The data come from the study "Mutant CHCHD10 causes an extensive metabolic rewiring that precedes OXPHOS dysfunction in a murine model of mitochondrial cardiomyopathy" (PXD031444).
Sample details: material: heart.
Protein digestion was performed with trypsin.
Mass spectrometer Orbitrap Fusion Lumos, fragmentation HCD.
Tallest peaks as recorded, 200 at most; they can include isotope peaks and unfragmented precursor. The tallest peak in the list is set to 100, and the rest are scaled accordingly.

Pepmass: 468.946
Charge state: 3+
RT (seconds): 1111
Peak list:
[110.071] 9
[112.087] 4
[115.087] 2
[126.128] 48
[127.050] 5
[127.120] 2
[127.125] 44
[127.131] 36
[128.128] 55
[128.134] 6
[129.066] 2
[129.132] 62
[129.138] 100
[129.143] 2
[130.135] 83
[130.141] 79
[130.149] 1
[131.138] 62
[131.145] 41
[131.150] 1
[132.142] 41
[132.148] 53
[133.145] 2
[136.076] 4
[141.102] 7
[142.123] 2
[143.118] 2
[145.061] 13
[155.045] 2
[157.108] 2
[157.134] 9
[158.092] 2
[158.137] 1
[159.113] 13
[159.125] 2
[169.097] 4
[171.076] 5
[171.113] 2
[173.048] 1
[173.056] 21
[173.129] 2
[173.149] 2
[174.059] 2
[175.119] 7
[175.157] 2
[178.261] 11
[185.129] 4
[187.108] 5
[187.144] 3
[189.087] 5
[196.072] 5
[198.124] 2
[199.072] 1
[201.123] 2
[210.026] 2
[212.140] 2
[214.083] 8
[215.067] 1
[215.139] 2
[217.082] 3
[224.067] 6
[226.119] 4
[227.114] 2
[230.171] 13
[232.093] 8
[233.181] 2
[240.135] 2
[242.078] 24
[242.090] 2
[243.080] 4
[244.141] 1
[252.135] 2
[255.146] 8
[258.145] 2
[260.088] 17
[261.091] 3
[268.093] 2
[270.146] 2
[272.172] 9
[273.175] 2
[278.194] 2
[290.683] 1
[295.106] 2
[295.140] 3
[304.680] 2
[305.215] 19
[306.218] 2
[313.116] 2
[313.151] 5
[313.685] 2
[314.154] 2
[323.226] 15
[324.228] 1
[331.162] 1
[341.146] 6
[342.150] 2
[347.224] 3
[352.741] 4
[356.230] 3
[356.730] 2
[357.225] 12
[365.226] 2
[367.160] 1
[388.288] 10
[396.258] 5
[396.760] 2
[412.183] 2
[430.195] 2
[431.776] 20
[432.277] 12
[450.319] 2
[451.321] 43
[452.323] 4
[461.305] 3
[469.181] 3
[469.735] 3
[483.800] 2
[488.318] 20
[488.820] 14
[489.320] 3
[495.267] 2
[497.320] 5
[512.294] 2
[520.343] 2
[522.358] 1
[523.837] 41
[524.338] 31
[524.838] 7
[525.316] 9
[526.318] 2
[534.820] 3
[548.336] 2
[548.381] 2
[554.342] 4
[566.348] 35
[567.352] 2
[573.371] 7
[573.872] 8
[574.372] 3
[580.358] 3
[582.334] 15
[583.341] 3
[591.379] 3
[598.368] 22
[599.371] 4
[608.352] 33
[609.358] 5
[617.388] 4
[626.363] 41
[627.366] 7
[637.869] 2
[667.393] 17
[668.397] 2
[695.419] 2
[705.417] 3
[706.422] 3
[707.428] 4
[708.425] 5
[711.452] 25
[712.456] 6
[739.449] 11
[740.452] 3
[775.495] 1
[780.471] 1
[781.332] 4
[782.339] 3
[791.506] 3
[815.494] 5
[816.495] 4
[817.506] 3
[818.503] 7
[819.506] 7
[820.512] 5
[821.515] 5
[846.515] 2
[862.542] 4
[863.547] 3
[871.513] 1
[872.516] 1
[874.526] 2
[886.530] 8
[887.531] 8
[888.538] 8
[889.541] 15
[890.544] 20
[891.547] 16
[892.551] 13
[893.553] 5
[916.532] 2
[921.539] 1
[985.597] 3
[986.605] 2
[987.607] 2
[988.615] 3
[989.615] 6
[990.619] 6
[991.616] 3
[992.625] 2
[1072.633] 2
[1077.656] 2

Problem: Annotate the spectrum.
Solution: R-NH3 immonium = 112.09, reporter = 126.13, reporter = 127.12, reporter = 127.13, reporter = 127.13, reporter = 128.13, reporter = 128.13, reporter = 129.13, reporter = 129.14, reporter = 129.14, reporter = 130.14, reporter = 130.14, reporter = 131.14, reporter = 131.15, reporter = 131.15, reporter = 132.14, reporter = 132.15, reporter = 133.15, a2 = 145.06, b2-H2O = 155.05, y1-H2O = 157.11, y1-NH3 = 158.09, b2 = 173.06, b2 13C = 174.06, y1 = 175.12, a3 = 232.09, internal SVA-H2O = 240.14, b3-H2O = 242.08, b3-H2O 13C = 243.08, y2-NH3 = 255.15, internal SVA = 258.15, b3 = 260.09, b3 13C = 261.09, y2 = 272.17, y2 13C = 273.18, whole tag = 305.22, whole tag 13C = 306.22, b4-H2O = 341.15, b4-H2O 13C = 342.15, y3++ = 352.74, y4++ = 396.26, y4++ 13C = 396.76, b5-H2O = 412.18, b5 = 430.20, y5++ = 431.78, y5++ 13C = 432.28, y6++ = 488.32, y6++ 13C = 488.82, y6++ 13C2 = 489.32, y7++ = 523.84, y7++ 13C = 524.34, y7++ 13C2 = 524.84, y8++ = 573.37, y8++ 13C = 573.87, y8++ 13C2 = 574.37, internal ASK(tmtpro) = 591.38, y4 = 791.51, y5 = 862.54, y5 13C = 863.55

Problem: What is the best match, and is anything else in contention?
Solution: DGSVAIASK(tmtpro)PR
P(correct): 99%

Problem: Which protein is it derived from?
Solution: Succinyl-CoA:3-ketoacid coenzyme A transferase 1, mitochondrial (Oxct1, Q9D0K2), residues 177 to 187.

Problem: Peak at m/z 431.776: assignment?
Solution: The signal at m/z 431.776 is annotated y5++: the last 5 residues (ASKPR), charge 2+.